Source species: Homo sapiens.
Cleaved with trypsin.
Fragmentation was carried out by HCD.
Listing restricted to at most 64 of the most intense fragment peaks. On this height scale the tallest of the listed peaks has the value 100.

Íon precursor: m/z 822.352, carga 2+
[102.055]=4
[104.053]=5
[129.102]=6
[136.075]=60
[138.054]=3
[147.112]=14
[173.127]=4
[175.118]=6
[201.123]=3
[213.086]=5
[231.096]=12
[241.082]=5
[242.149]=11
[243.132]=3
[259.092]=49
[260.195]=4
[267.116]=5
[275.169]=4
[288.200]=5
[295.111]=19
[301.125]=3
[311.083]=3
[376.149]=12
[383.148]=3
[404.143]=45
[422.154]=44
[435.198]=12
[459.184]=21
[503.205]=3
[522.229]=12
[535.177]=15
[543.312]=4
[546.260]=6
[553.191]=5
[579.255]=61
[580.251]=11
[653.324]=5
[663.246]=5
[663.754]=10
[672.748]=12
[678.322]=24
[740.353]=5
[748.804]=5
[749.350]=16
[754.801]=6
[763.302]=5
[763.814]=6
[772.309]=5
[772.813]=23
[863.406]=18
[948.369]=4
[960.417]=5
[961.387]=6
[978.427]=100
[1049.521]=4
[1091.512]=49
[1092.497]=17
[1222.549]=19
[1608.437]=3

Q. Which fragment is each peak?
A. [(147.11, "y1"), (275.17, "y2"), (435.20, "y3"), (522.23, "y4"), (579.26, "y5"), (678.32, "y6"), (749.35, "y7"), (863.41, "y8"), (978.43, "y9"), (1091.51, "y10"), (546.26, "y10^2"), (1222.55, "y11"), (259.09, "b2"), (422.15, "b3"), (553.19, "b4"), (129.10, "y1-H2O"), (960.42, "y9-H2O"), (961.39, "y9-NH3"), (241.08, "b2-H2O"), (404.14, "b3-H2O"), (535.18, "b4-H2O"), (763.30, "b6-H2O"), (948.37, "b8-H2O"), (102.06, "a1"), (231.10, "a2"), (267.12, "YM-CO internal"), (295.11, "YM internal"), (104.05, "imm(M)"), (136.08, "imm(Y)")]

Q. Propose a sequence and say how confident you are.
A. EEYMLN[Deamidated]NAVGSC[Carbamidomethyl]QK
Assignment confidence: 0.98
Lower-ranked matches: nothing close

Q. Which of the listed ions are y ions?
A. y1, y2, y3, y4, y5, y6, y7, y8, y9, y10 and y11.

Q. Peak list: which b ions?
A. b2, b3 and b4.

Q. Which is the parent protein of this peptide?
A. 3-hydroxyisobutyryl-CoA hydrolase, mitochondrial (HIBCH, Q6NVY1), residues 120 to 133.

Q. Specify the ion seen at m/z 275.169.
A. m/z 275.169 is labelled y2, which refers to the last 2 residues (QK), charge 1+.